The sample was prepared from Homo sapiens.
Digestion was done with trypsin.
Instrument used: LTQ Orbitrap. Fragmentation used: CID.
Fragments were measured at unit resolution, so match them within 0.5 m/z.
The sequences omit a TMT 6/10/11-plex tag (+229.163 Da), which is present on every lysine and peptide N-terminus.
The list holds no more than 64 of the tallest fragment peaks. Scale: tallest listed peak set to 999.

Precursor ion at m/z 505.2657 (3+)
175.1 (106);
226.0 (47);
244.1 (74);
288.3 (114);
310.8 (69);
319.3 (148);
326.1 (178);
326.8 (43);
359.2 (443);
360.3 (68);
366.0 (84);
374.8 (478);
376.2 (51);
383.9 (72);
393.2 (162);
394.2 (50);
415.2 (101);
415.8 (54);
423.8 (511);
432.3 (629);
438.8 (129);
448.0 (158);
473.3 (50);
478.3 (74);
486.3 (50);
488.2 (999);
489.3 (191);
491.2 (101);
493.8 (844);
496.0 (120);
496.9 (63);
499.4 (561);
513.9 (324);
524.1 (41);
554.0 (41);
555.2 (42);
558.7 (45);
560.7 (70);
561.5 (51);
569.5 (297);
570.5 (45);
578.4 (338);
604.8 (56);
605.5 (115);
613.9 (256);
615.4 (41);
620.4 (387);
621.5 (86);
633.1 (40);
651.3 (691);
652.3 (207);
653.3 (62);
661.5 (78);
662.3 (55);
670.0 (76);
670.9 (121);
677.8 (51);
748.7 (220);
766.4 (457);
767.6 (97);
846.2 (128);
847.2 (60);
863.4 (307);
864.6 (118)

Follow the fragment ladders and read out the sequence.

From precursor m/z 505.2657 and charge 3+, the neutral mass comes to 1512.775 Da.

y ladder from the C-terminus, baseline water + proton = 19.018:
y1 175.1: +156.1 = R
y2 288.3: +113.2 = L/I
y3 359.2: +70.9 = A
y4 488.2: +129.0 = E
y5 651.3: +163.1 = Y
y6 766.4: +115.1 = D
The whole peptide (MH+) lies 747.4 above the last y ion, matching an unread stretch

From the N-terminus, the b series, with one proton (1.007) as its origin:
b1 393.2: +392.2 = Y with the terminal +229.16
b3 620.4: +227.2 = a gap consistent with A + R, or L/I + N, or Q + V
b5 863.4: +243.0 = a gap consistent with D + Q, or E + N, or G + W, or R + S

Across the two ladders, b 620.4 to the complement of y 766.4: 128.0 = Q

Partial sequence: Y<227.2>QDYEALR. L is written for L/I.

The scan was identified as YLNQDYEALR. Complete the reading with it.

- LN: calculated 227.127, observed 227.2
Calculated mass 1512.778 Da; observed 1512.775 Da.

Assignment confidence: 99%
Peaks accounted for:
- y(1), 175.1
- y(2), 288.3
- y(3), 359.2
- y(4), 488.2
- y(5), 651.3
- y(5)^2+, 326.1
- y(6), 766.4
- y(6)^2+, 383.9
- y(7)^2+, 448.0
- y(9)^2+, 561.5
- b(1), 393.2
- b(3), 620.4
- b(5), 863.4
- b(5)^2+, 432.3
- b(6)^2+, 513.9
- b(7)^2+, 578.4
- b(8)^2+, 613.9
- y(7)-H2O^2+, 438.8
- a(2), 478.3
- b(4)^2+ or y(6)-H2O^2+, 374.8
- p-H2O^3+, 499.4
- y(3) iso1, 360.3
- b(1) iso1, 394.2
- y(4) iso1, 489.3
- b(3) iso1, 621.5
- y(5) iso1, 652.3
- y(6) iso1, 767.6
- b(5) iso1, 864.6